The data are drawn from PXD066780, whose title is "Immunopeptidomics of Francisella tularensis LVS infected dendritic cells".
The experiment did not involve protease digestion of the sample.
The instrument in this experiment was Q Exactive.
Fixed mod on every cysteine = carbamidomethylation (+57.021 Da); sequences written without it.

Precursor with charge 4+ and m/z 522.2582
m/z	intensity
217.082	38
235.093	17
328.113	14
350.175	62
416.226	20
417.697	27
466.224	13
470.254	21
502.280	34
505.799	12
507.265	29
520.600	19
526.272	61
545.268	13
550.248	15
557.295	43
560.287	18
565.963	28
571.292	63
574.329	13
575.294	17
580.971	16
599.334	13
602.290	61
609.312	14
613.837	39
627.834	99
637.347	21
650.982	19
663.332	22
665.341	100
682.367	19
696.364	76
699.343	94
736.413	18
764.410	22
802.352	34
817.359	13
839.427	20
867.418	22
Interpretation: EDRRYNPPIIHQGFQDT
ID confidence: 0.99
Lower-ranked matches: n/a
PTMs: none | Formula: C91H136N28O29 | Backbone bonds with an ion: 9 of 16 | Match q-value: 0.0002 | Organism: Mus musculus | Measured neutral mass: 2085.004 Da
Peak labels: b(10) 2+ (627.834) | b(11) 2+ (696.364) | b(9) 2+ (571.292) | b(13) 3+ (526.272) | a(2) (217.082) | b(12) 3+ (507.265) | b(6) 2+ (417.697) | y(2) (235.093) | b(14) 3+ (575.294) | b(6)-NH3 (817.359) | b(7) 2+ (466.224)